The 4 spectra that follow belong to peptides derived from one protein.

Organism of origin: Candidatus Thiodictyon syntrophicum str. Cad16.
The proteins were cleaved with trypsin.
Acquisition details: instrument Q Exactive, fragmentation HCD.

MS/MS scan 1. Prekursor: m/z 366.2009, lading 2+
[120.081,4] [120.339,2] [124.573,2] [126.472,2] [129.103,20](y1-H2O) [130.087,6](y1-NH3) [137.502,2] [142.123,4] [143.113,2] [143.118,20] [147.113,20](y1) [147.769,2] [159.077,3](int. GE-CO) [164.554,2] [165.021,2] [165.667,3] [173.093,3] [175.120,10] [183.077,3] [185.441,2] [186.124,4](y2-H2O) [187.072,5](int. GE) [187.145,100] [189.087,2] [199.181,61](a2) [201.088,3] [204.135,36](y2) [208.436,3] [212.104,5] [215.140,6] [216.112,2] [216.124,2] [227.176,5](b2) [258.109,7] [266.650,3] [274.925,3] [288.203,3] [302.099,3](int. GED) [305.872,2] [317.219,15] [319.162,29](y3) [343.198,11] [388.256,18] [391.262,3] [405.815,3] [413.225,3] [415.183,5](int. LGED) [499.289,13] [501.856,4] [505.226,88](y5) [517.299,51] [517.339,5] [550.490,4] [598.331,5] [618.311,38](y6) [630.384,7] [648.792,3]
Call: LLGEDGK (confident)

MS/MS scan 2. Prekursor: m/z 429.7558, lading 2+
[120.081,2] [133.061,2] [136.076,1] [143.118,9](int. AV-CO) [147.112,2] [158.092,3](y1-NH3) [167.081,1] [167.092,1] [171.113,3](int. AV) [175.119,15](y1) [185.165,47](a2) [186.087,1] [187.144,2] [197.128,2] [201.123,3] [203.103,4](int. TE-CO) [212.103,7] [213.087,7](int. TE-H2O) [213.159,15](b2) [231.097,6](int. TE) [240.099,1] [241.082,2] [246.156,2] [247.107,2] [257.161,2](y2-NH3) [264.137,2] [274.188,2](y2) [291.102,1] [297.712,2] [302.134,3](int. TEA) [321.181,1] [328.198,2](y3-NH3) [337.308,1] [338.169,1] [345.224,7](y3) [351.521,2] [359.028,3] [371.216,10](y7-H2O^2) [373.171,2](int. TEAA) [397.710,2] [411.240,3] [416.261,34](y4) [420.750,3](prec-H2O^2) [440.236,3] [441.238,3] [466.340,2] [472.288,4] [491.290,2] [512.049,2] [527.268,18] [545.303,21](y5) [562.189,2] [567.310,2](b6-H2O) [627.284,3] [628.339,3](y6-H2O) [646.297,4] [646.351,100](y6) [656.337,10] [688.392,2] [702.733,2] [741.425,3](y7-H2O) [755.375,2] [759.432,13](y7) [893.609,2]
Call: VLTEAAVR (confident)

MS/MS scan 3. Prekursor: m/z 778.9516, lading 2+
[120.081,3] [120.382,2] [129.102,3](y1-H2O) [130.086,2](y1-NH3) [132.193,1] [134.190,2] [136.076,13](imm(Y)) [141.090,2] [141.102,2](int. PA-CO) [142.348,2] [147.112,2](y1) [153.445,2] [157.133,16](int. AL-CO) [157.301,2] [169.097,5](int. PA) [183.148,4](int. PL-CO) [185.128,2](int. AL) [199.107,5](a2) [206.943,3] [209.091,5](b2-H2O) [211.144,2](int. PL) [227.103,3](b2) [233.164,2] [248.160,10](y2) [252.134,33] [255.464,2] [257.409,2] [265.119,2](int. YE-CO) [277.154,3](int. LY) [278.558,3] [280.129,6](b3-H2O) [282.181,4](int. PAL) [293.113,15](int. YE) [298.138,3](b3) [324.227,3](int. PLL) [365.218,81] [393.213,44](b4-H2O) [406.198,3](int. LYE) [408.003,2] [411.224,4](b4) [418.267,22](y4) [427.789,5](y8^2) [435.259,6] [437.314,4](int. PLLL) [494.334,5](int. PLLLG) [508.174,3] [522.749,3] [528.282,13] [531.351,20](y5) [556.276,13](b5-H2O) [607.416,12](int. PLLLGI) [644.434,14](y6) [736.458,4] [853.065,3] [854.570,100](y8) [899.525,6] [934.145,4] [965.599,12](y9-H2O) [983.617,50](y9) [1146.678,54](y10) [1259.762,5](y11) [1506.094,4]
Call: EPALYEPLLLGITK (confident)

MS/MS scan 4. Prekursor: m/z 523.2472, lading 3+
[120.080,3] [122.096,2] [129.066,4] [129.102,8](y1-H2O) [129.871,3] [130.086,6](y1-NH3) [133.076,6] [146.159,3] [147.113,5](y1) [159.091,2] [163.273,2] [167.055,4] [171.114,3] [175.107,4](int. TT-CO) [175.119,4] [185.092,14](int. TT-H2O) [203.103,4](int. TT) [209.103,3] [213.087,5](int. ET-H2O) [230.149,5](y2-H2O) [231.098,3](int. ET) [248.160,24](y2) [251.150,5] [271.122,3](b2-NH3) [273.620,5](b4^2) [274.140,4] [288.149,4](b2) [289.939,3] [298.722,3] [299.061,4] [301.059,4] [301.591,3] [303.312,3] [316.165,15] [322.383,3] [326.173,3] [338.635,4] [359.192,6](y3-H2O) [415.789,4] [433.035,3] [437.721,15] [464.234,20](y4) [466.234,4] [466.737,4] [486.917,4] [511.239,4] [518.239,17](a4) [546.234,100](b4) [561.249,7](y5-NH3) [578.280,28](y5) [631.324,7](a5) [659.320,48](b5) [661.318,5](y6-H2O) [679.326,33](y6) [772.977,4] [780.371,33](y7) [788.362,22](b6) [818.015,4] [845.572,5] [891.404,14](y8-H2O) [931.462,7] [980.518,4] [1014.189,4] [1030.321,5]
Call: MREEIETTNSETK (confident)

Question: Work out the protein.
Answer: DNA-directed RNA polymerase subunit beta' (rpoC, A0A2K8U4H7).

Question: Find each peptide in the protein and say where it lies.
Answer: MREEIETTNSETK (202-214), LLGEDGK (1081-1087), EPALYEPLLLGITK (1298-1311), VLTEAAVR (1331-1338).

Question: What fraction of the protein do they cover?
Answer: Covered residues: 42/1403 (3%).